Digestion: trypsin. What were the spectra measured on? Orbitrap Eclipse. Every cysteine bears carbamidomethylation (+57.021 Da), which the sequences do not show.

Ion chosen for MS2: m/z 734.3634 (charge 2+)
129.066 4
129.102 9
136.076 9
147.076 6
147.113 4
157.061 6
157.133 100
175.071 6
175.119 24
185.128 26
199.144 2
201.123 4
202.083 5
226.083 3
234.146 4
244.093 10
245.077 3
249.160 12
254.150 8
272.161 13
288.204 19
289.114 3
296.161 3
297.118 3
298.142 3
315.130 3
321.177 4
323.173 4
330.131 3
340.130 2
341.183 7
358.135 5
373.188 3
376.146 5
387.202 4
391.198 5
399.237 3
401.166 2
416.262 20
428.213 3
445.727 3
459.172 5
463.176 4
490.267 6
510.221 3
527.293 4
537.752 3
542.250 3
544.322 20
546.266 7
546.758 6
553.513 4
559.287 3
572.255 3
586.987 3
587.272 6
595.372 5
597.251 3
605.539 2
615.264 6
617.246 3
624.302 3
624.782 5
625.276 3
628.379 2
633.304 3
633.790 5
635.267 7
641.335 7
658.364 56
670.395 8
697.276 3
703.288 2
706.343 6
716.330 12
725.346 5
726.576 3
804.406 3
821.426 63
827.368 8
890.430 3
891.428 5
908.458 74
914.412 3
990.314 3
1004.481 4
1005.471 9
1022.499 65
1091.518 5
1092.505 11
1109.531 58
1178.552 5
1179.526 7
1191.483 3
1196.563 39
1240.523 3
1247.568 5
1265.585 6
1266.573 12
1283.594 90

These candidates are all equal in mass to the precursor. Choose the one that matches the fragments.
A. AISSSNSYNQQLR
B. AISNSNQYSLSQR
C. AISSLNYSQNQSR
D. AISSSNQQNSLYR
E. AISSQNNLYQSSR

Candidate A.

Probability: 99%
Assigned peaks: 157.133 (a2) | 1283.594 (y11) | 908.458 (y7) | 1022.499 (y8) | 821.426 (y6) | 1109.531 (y9) | 658.364 (y5) | 1196.563 (y10) | 185.128 (b2) | 175.119 (y1) | 544.322 (y4) | 416.262 (y3) | 288.204 (y2) | 272.161 (b3) | 1266.573 (y11-NH3) | 1092.505 (y9-NH3) | 136.076 (imm. Y) | 1005.471 (y8-NH3) | 254.150 (b3-H2O) | 546.266 (y9-H2O(2+)) | 341.183 (b4-H2O) | 1179.526 (y10-NH3) | 641.335 (y5-NH3) | 157.061 (int. SS-H2O) | 546.758 (y9-NH3(2+)) | 1265.585 (y11-H2O) | 175.071 (int. SS) | 147.076 (int. SS-CO) | 376.146 (int. SSSN) | 633.790 (y11-NH3(2+)) | 891.428 (y7-NH3) | 202.083 (int. SN) | 1091.518 (y9-H2O) | 1178.552 (y10-H2O) | 1004.481 (y8-H2O) | 527.293 (y4-NH3) | 201.123 (int. IS) | 428.213 (b5-H2O) | 804.406 (y6-NH3) | 445.727 (y7-H2O(2+)) | 633.304 (y11-H2O(2+)) | 399.237 (y3-NH3) | 289.114 (int. SSN) | 542.250 (b6-H2O)